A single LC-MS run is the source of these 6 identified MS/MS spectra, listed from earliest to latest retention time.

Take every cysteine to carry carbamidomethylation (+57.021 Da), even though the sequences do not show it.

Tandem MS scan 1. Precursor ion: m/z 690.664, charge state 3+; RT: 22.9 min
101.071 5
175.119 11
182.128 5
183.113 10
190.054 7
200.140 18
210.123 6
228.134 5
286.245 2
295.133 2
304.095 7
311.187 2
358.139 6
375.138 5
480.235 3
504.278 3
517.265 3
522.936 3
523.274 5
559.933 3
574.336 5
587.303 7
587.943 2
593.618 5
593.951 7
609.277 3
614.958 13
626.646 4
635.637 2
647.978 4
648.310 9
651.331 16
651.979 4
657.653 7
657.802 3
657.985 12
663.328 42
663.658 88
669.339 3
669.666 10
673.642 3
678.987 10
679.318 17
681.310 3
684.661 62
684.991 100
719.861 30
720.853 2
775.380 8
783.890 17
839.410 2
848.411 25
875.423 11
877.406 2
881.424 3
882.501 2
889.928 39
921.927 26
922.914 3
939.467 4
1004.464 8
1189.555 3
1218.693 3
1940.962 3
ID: QVM[Oxidation]EQHQQQRQESLER, probability 99%
Modifications: oxidation on M3; Molecular formula: C82H136N30O31S; Order not shown by the fragments: Q9-E12, S13-E15
Marked peaks:
101.071 5 a1
175.119 11 y1
182.128 5 ?
183.113 10 ?
190.054 7 ?
200.140 18 a2
210.123 6 b2-H2O
228.134 5 b2
286.245 2 ?
295.133 2 ?
304.095 7 ?
311.187 2 ?
358.139 6 b3-NH3
375.138 5 ?
480.235 3 ?
504.278 3 y4
517.265 3 ?
522.936 3 ?
523.274 5 y8²⁺
559.933 3 ?
574.336 5 ?
587.303 7 y9²⁺
587.943 2 ?
593.618 5 ?
593.951 7 ?
609.277 3 ?
614.958 13 y14³⁺
626.646 4 ?
635.637 2 ?
647.978 4 y15³⁺
648.310 9 y15³⁺+i
651.331 16 y10²⁺
651.979 4 ?
657.653 7 ?
657.802 3 ?
657.985 12 ?
663.328 42 ?
663.658 88 ?
669.339 3 ?
669.666 10 ?
673.642 3 ?
678.987 10 ?
679.318 17 ?
681.310 3 ?
684.661 62 parent-H2O³⁺
684.991 100 parent-NH3³⁺
719.861 30 y11²⁺
720.853 2 ?
775.380 8 y12-NH3²⁺
783.890 17 y12²⁺
839.410 2 y13-H2O²⁺
848.411 25 y13²⁺
875.423 11 ?
877.406 2 ?
881.424 3 ?
882.501 2 ?
889.928 39 y14-CH4SO²⁺
921.927 26 y14²⁺
922.914 3 ?
939.467 4 ?
1004.464 8 ?
1189.555 3 ?
1218.693 3 ?
1940.962 3 ?

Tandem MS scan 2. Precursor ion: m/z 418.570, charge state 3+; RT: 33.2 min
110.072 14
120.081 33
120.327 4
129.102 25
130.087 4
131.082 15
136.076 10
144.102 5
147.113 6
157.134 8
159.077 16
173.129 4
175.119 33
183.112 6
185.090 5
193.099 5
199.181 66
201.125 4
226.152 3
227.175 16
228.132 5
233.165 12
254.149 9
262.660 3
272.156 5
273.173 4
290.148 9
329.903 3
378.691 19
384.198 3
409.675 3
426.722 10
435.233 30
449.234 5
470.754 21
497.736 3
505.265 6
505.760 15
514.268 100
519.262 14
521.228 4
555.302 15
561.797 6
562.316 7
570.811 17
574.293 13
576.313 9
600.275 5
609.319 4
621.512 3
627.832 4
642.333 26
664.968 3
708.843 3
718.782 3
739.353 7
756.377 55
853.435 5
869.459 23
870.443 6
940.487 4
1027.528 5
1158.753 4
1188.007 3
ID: LLSALNSHKDR, probability 99%
Modifications: none; Molecular formula: C53H92N18O17; Order not shown by the fragments: H8-K9
Marked peaks:
110.072 14 immonium H
120.081 33 ?
120.327 4 ?
129.102 25 ?
130.087 4 ?
131.082 15 int SA-CO
136.076 10 ?
144.102 5 ?
147.113 6 ?
157.134 8 ?
159.077 16 int SA
173.129 4 int LS-CO
175.119 33 y1
183.112 6 int LS-H2O
185.090 5 ?
193.099 5 ?
199.181 66 a2
201.125 4 int LS
226.152 3 ?
227.175 16 b2
228.132 5 int LN
233.165 12 ?
254.149 9 ?
262.660 3 ?
272.156 5 ?
273.173 4 ?
290.148 9 y2
329.903 3 ?
378.691 19 y6²⁺
384.198 3 ?
409.675 3 ?
426.722 10 y7-NH3²⁺
435.233 30 y7²⁺
449.234 5 ?
470.754 21 y8²⁺
497.736 3 ?
505.265 6 y9-H2O²⁺
505.760 15 y9-NH3²⁺
514.268 100 y9²⁺
519.262 14 ?
521.228 4 ?
555.302 15 y4
561.797 6 ?
562.316 7 ?
570.811 17 y10²⁺
574.293 13 ?
576.313 9 ?
600.275 5 ?
609.319 4 ?
621.512 3 ?
627.832 4 ?
642.333 26 y5
664.968 3 ?
708.843 3 ?
718.782 3 ?
739.353 7 y6-NH3
756.377 55 y6
853.435 5 ?
869.459 23 y7
870.443 6 ?
940.487 4 ?
1027.528 5 y9
1158.753 4 ?
1188.007 3 ?

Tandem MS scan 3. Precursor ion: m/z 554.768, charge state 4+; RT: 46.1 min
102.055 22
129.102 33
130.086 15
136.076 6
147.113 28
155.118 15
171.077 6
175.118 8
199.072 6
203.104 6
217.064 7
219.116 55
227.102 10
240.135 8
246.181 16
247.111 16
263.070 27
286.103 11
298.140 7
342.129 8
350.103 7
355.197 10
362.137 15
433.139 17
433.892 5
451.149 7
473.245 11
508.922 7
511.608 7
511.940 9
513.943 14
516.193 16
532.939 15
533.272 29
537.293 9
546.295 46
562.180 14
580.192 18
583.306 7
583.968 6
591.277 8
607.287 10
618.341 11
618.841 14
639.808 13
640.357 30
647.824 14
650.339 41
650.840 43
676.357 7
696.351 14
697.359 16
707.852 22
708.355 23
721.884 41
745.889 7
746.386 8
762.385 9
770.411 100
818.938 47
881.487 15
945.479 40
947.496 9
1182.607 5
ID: M[Oxidation]DSTEPPYSQKRYEEIVK, probability 99%
Modifications: oxidation on M1; Molecular formula: C96H150N24O34S; Order not shown by the fragments: M1-D2, S9-I16
Marked peaks:
102.055 22 immonium E
129.102 33 y1-H2O
130.086 15 y1-NH3
136.076 6 immonium Y
147.113 28 y1
155.118 15 ?
171.077 6 ?
175.118 8 ?
199.072 6 b2-CH4SO
203.104 6 ?
217.064 7 ?
219.116 55 ?
227.102 10 ?
240.135 8 ?
246.181 16 y2
247.111 16 ?
263.070 27 b2
286.103 11 b3-CH4SO
298.140 7 ?
342.129 8 ?
350.103 7 b3
355.197 10 ?
362.137 15 ?
433.139 17 b4-H2O
433.892 5 ?
451.149 7 b4
473.245 11 ?
508.922 7 ?
511.608 7 ?
511.940 9 ?
513.943 14 y12³⁺
516.193 16 b5-CH4SO
532.939 15 ?
533.272 29 ?
537.293 9 ?
546.295 46 y13³⁺
562.180 14 b5-H2O
580.192 18 b5
583.306 7 ?
583.968 6 ?
591.277 8 ?
607.287 10 ?
618.341 11 ?
618.841 14 ?
639.808 13 ?
640.357 30 y10²⁺
647.824 14 ?
650.339 41 ?
650.840 43 ?
676.357 7 ?
696.351 14 ?
697.359 16 ?
707.852 22 ?
708.355 23 ?
721.884 41 y11²⁺
745.889 7 ?
746.386 8 ?
762.385 9 ?
770.411 100 y12²⁺
818.938 47 y13²⁺
881.487 15 ?
945.479 40 ?
947.496 9 ?
1182.607 5 ?

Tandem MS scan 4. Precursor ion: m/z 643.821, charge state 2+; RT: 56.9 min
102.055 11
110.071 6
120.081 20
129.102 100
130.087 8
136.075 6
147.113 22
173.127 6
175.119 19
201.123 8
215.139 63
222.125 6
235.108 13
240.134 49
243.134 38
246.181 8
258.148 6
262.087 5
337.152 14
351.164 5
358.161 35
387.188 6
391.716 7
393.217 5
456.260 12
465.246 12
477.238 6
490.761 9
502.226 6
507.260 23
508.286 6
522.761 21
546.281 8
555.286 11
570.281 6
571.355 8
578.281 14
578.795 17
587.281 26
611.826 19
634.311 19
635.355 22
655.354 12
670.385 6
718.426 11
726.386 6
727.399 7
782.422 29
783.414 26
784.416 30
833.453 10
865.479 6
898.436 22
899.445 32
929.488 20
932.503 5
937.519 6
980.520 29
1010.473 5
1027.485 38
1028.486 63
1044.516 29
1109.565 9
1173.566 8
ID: LEDFFKNM[Oxidation]VK, probability 90%
Modifications: oxidation on M8; Molecular formula: C59H91N13O17S; Order not shown by the fragments: none
Marked peaks:
102.055 11 immonium E
110.071 6 ?
120.081 20 immonium F
129.102 100 y1-H2O
130.087 8 y1-NH3
136.075 6 ?
147.113 22 y1
173.127 6 ?
175.119 19 ?
201.123 8 ?
215.139 63 a2
222.125 6 ?
235.108 13 ?
240.134 49 ?
243.134 38 b2
246.181 8 y2
258.148 6 ?
262.087 5 ?
337.152 14 ?
351.164 5 ?
358.161 35 b3
387.188 6 ?
391.716 7 y6²⁺
393.217 5 y3
456.260 12 ?
465.246 12 y7²⁺
477.238 6 ?
490.761 9 y8-CH4SO²⁺
502.226 6 ?
507.260 23 y4
508.286 6 ?
522.761 21 y8²⁺
546.281 8 ?
555.286 11 y9-CH4SO²⁺
570.281 6 ?
571.355 8 y5-CH4SO
578.281 14 y9-H2O²⁺
578.795 17 ?
587.281 26 y9²⁺
611.826 19 parent-CH4SO²⁺
634.311 19 ?
635.355 22 y5
655.354 12 ?
670.385 6 ?
718.426 11 y6-CH4SO
726.386 6 ?
727.399 7 ?
782.422 29 y6
783.414 26 ?
784.416 30 ?
833.453 10 ?
865.479 6 ?
898.436 22 ?
899.445 32 ?
929.488 20 y7
932.503 5 ?
937.519 6 ?
980.520 29 y8-CH4SO
1010.473 5 ?
1027.485 38 y8-NH3
1028.486 63 ?
1044.516 29 y8
1109.565 9 y9-CH4SO
1173.566 8 y9

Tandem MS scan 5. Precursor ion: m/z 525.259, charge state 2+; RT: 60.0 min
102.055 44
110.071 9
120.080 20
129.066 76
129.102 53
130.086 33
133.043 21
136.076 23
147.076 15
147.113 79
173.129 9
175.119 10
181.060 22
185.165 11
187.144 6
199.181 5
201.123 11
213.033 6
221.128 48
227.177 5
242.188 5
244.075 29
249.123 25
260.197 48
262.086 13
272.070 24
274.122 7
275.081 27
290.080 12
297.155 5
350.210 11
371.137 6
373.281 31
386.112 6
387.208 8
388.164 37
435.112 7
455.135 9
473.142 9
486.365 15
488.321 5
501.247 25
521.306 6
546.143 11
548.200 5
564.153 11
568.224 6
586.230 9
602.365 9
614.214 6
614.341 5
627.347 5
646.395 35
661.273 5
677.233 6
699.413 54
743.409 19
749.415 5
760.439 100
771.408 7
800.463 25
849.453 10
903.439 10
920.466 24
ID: [Acetyl]-SCNCLLLK, probability 99%
Modifications: acetylation on the N-terminus; Molecular formula: C43H76N12O14S2; Order not shown by the fragments: none
Marked peaks:
102.055 44 a1
110.071 9 ?
120.080 20 ?
129.066 76 ?
129.102 53 y1-H2O
130.086 33 y1-NH3
133.043 21 immonium C(cam)
136.076 23 ?
147.076 15 ?
147.113 79 y1
173.129 9 ?
175.119 10 ?
181.060 22 ?
185.165 11 ?
187.144 6 ?
199.181 5 int LL-CO
201.123 11 ?
213.033 6 ?
221.128 48 ?
227.177 5 int LL
242.188 5 y2-H2O
244.075 29 ?
249.123 25 ?
260.197 48 y2
262.086 13 a2
272.070 24 b2-H2O
274.122 7 int CL
275.081 27 int CN
290.080 12 b2
297.155 5 ?
350.210 11 ?
371.137 6 ?
373.281 31 y3
386.112 6 b3-H2O
387.208 8 int CLL
388.164 37 int NCL
435.112 7 int CNC
455.135 9 ?
473.142 9 ?
486.365 15 y4
488.321 5 ?
501.247 25 int NCLL
521.306 6 ?
546.143 11 b4-H2O
548.200 5 ?
564.153 11 b4
568.224 6 ?
586.230 9 ?
602.365 9 ?
614.214 6 ?
614.341 5 ?
627.347 5 ?
646.395 35 y5
661.273 5 ?
677.233 6 b5
699.413 54 ?
743.409 19 y6-NH3
749.415 5 ?
760.439 100 y6
771.408 7 ?
800.463 25 ?
849.453 10 ?
903.439 10 y7-NH3
920.466 24 y7

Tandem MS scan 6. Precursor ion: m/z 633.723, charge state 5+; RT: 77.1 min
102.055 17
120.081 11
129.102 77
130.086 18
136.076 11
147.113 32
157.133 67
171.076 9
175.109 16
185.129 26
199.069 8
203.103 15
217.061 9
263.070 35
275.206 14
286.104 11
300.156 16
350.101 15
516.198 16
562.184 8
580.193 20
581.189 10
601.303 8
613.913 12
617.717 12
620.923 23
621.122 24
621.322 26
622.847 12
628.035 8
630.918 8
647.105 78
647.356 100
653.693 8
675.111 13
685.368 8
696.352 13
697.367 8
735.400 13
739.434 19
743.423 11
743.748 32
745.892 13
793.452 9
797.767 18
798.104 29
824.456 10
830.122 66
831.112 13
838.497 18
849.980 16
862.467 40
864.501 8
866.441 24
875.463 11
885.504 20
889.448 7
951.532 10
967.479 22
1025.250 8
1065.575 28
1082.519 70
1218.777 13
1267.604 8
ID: M[Oxidation]DSTEPPYSQKRYEEIVKEVSTYIKK, probability 90%
Modifications: oxidation on M1; Molecular formula: C140H222N34O47S; Order not shown by the fragments: M1-D2, T4-E5, S9-E19, S21-I24
Marked peaks:
102.055 17 immonium E
120.081 11 ?
129.102 77 y1-H2O
130.086 18 y1-NH3
136.076 11 immonium Y
147.113 32 y1
157.133 67 ?
171.076 9 ?
175.109 16 ?
185.129 26 ?
199.069 8 b2-CH4SO
203.103 15 ?
217.061 9 ?
263.070 35 b2
275.206 14 y2
286.104 11 b3-CH4SO
300.156 16 ?
350.101 15 b3
516.198 16 ?
562.184 8 b5-H2O
580.193 20 b5
581.189 10 ?
601.303 8 ?
613.913 12 ?
617.717 12 ?
620.923 23 parent-CH4SO⁵⁺
621.122 24 parent-CH4SO⁵⁺+i
621.322 26 parent-CH4SO⁵⁺+2i
622.847 12 ?
628.035 8 ?
630.918 8 ?
647.105 78 ?
647.356 100 ?
653.693 8 ?
675.111 13 ?
685.368 8 ?
696.352 13 ?
697.367 8 ?
735.400 13 ?
739.434 19 y6
743.423 11 y18³⁺
743.748 32 ?
745.892 13 ?
793.452 9 ?
797.767 18 y19³⁺
798.104 29 y19³⁺+i
824.456 10 ?
830.122 66 y20³⁺
831.112 13 ?
838.497 18 y7
849.980 16 ?
862.467 40 y21³⁺
864.501 8 ?
866.441 24 ?
875.463 11 ?
885.504 20 ?
889.448 7 ?
951.532 10 ?
967.479 22 ?
1025.250 8 ?
1065.575 28 ?
1082.519 70 ?
1218.777 13 ?
1267.604 8 ?

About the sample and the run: Source species: Homo sapiens. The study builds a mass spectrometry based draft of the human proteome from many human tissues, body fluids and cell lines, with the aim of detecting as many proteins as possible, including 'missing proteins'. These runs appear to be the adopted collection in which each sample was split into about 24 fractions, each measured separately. Peptides were produced with trypsin as the protease. Fragment ions were generated by HCD.